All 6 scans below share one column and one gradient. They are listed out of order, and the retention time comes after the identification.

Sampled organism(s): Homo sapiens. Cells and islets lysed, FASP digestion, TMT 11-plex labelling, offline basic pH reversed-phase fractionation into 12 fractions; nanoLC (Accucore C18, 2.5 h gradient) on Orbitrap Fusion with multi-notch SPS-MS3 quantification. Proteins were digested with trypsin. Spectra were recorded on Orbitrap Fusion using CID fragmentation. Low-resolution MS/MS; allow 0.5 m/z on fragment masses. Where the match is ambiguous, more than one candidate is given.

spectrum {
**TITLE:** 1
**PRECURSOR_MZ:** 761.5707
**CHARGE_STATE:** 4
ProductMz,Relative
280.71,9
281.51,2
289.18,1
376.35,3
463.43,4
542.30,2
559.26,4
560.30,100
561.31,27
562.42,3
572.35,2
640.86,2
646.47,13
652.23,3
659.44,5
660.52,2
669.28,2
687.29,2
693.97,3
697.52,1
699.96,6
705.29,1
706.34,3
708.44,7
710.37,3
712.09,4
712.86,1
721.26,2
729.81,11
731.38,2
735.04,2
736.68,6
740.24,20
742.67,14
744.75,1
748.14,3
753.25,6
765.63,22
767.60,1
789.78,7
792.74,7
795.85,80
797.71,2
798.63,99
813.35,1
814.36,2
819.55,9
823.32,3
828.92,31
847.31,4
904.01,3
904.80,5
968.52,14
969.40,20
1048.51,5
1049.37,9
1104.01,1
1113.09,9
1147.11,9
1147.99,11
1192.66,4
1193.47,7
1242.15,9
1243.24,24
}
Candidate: (tmt)-C(cam)GGNC(cam)AC(cam)C(cam)LHNC(cam)NEC(cam)QC(cam)VPSK(tmt) [99%]
Ion assignments: y3²⁺ (280.71), y1 (376.35), y2 (463.43), y3 (560.30), y3 M+1 (561.31), y4 (659.44), y4 M+1 (660.52), b10²⁺ (710.37), y5 (819.55), b15²⁺ (1049.37), b16²⁺ (1113.09)
RT (min): 42.7

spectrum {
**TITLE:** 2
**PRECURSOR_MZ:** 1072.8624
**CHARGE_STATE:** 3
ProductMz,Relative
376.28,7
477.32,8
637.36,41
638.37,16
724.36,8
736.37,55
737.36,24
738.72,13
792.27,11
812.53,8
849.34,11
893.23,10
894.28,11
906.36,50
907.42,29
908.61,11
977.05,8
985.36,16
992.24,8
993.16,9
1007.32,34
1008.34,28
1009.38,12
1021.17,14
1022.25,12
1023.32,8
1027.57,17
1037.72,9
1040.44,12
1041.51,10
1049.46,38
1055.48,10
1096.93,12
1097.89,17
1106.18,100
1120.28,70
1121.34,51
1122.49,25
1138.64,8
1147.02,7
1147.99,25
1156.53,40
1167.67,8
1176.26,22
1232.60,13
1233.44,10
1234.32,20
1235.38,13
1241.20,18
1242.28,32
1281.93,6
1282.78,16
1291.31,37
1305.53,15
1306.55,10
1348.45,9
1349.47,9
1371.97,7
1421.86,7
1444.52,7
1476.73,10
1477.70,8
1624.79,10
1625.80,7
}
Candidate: (tmt)-TGPC(cam)FTQVNNQM(ox)C(cam)QGQLTGIVC(cam)TK(tmt) [99%]
Ion assignments: y1 (376.28), y2 (477.32), y3 (637.36), y3 M+1 (638.37), y4 (736.37), y4 M+1 (737.36), b5 (792.27), b12²⁺ (812.53), y5 (849.34), b6 (893.23), y6 (906.36), y6 M+1 (907.42), b15²⁺ (985.36), y15²⁺ (992.24), y7 (1007.32), b7 (1021.17), b8 or y8 (1120.28), b18-H2O²⁺ (1147.02), b9 (1234.32), b9 M+1 (1235.38), b20²⁺ (1241.20), y10 (1305.53), y10 M+1 (1306.55), b10 (1348.45), b10 M+1 (1349.47)
RT (min): 128.3

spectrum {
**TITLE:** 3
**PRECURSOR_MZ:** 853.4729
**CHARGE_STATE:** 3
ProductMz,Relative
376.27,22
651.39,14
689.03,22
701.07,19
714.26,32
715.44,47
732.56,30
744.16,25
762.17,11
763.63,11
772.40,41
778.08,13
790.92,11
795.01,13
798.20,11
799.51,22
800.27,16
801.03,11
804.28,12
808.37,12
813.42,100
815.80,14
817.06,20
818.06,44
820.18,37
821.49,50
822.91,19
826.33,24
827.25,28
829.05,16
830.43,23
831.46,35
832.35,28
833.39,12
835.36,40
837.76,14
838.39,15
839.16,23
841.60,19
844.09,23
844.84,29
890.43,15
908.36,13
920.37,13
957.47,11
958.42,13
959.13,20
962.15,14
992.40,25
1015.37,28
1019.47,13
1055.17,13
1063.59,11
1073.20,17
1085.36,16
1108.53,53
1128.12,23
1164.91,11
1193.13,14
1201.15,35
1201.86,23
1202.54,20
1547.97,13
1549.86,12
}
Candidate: (tmt)-IAASEEELK(tmt)NPSVSLVEER [99%]
Ion assignments: b9²⁺ (715.44), y6 (732.56), y11²⁺ (744.16), b10-H2O²⁺ (763.63), b10²⁺ (772.40), y7-H2O or b6-NH3 (813.42), b6 (830.43), y7 (831.46), b14²⁺ (957.47), y9 (1015.37), b16²⁺ (1063.59), y17²⁺ (1073.20), y18²⁺ (1108.53), b17²⁺ (1128.12), b18²⁺ (1193.13)
RT (min): 126.4

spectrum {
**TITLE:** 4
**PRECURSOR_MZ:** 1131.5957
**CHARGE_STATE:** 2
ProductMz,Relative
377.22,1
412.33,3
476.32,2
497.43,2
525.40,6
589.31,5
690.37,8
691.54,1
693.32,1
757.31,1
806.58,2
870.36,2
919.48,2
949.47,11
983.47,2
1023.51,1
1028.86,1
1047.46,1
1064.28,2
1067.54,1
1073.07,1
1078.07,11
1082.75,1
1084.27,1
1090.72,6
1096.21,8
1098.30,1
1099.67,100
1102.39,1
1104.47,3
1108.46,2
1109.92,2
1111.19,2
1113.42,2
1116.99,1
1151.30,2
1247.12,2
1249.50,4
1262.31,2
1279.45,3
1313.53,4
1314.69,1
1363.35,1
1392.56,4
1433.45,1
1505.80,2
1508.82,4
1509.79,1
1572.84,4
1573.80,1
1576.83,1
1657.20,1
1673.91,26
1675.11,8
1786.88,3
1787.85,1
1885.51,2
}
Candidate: (tmt)-M(ox)VIPALIQSDSGDSIEVSR [99%]
Ion assignments: b2 (476.32), b3 (589.31), y6 (690.37), y6 M+1 (691.54), y9 (949.47), y12 (1279.45), b10 (1313.53), b10 M+1 (1314.69), y13 (1392.56), y14 (1505.80), b13 (1572.84), b13 M+1 (1573.80), y16 (1673.91), y17 (1786.88), y17 M+1 (1787.85)
RT (min): 143.8

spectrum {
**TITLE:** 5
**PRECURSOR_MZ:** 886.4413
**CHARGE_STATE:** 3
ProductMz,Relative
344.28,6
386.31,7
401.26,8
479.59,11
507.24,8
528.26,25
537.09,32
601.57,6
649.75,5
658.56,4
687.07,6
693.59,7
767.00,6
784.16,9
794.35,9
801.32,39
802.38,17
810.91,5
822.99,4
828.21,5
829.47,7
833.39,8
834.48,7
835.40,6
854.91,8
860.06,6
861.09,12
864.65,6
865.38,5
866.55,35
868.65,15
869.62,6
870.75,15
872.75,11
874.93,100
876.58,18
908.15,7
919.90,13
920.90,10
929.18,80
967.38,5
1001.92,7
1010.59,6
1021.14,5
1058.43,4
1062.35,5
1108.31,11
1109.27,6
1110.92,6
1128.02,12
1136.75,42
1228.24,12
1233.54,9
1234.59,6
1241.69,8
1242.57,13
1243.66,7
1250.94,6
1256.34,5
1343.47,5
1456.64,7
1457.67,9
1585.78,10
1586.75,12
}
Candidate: (tmt)-RGVSGDRDENSFSLNSSISSSAR [99%]
Ion assignments: b1 (386.31), b6²⁺ (401.26), b7²⁺ (479.59), y5 (507.24), b8²⁺ (537.09), y15-H2O²⁺ or b6-NH3 (784.16), y8 (794.35), b6 (801.32), b6 M+1 (802.38), b14-H2O²⁺ (866.55), y17-H2O²⁺ (919.90), y17²⁺ (929.18), b17-H2O²⁺ (1010.59), y20²⁺ (1058.43), y21²⁺ or y11 (1108.31), y22-NH3²⁺ or y22-H2O²⁺ (1128.02), y22²⁺ (1136.75), b22-NH3²⁺ or b22-H2O²⁺ (1233.54), b22²⁺ (1242.57), y14 (1456.64), y15 (1585.78), y15 M+1 (1586.75)
RT (min): 51.7

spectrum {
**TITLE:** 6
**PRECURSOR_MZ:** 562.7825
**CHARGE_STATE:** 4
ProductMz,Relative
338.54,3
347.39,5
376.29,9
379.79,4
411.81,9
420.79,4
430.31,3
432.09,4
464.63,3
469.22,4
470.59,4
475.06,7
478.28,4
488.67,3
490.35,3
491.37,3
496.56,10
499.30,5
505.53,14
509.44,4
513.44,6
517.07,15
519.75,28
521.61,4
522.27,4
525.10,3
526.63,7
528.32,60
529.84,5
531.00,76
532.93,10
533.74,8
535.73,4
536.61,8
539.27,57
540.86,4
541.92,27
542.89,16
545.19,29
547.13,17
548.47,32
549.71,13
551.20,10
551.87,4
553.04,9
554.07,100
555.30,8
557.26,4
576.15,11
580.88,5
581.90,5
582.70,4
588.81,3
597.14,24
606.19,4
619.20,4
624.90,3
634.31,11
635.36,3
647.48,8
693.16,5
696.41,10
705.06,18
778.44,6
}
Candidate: (tmt)-M(ox)NDSM(ox)DTSNK(tmt)EEK(tmt) [99%]
Ion assignments: y1 (376.29), b2 (491.37), y4²⁺ (496.56), y2 (505.53), b7-H2O²⁺ or y9³⁺ (519.75), y10³⁺ (548.47), y6²⁺ (597.14), y3 (634.31), y3 M+1 (635.36), y8²⁺ (705.06)
RT (min): 20.9